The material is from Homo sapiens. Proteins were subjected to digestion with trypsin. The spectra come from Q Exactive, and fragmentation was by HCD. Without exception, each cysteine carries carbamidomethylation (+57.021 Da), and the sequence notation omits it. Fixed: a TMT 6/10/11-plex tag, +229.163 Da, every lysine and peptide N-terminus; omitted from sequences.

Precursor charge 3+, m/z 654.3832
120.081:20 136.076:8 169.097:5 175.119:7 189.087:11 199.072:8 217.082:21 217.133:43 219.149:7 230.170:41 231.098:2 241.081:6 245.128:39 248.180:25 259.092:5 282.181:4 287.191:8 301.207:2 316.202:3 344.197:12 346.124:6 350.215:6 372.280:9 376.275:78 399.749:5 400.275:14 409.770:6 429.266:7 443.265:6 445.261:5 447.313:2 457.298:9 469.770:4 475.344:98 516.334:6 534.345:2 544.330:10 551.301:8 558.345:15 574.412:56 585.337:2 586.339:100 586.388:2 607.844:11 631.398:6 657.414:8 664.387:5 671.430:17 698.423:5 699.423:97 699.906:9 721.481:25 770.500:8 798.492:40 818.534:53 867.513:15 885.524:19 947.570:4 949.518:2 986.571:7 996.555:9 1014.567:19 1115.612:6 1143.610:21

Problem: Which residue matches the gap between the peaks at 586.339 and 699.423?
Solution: Peak-to-peak difference 113.084; matches leucine or isoleucine (L/I), residue mass 113.084.

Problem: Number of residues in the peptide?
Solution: It has 14 residues.

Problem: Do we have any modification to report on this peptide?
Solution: Negative.

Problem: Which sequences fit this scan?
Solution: GIGELVSEEPFVVK
Assignment confidence: firm
Lower-ranked matches: none

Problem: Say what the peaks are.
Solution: 120.08 is Imm-F, 189.09 is int(SE-CO), 199.07 is int(SE-H2O), 217.08 is int(SE), 217.13 is int(PF-CO), 230.17 is tag ion, 231.10 is int(EE-CO), 241.08 is int(EE-H2O), 245.13 is int(PF), 259.09 is int(EE), 287.19 is b1, 344.20 is int(PFV), 346.12 is int(SEE), 372.28 is a2, 376.28 is y1, 400.28 is b2, 409.77 is y5++, 443.27 is int(PFVV), 457.30 is b3, 475.34 is y2, 558.35 is a4, 574.41 is y3, 586.34 is b4, 671.43 is a5, 699.42 is b5, 721.48 is y4, 770.50 is a6, 798.49 is b6, 818.53 is y5, 867.51 is b7-H2O, 885.52 is b7, 947.57 is y6, 986.57 is a8, 996.56 is b8-H2O, 1014.57 is b8, 1115.61 is a9, 1143.61 is b9